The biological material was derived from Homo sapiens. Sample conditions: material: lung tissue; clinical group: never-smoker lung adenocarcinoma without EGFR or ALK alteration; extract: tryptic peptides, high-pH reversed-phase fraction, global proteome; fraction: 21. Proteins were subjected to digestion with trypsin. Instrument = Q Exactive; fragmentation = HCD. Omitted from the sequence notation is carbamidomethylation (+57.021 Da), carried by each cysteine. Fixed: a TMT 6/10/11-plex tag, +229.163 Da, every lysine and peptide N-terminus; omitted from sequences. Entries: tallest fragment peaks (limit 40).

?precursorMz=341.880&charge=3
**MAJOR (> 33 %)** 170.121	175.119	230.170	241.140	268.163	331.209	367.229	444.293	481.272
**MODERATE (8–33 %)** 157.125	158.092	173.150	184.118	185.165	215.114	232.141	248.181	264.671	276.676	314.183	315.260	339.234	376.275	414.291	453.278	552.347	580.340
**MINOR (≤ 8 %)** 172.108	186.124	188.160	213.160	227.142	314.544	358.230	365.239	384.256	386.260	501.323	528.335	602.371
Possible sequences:
1. HNVIVGR | very high, 99%
Modified residues: only the fixed ones | Monoisotopic mass: 1022.6188 Da | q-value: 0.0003 | From protein: Structural maintenance of chromosomes protein 3 (SMC3, Q9UQE7) | Order taken from the database: none
Ions assigned: 175.12: y1, 232.14: y2, 331.21: y3, 444.29: y4, 367.23: b1, 184.12: b1++, 481.27: b2, 241.14: b2++, 580.34: b3, 158.09: y1-NH3, 215.11: y2-NH3, 314.18: y3-NH3, 339.23: a1, 453.28: a2, 552.35: a3, 185.17: internal VI-CO, 213.16: internal VI, 230.17: intact tag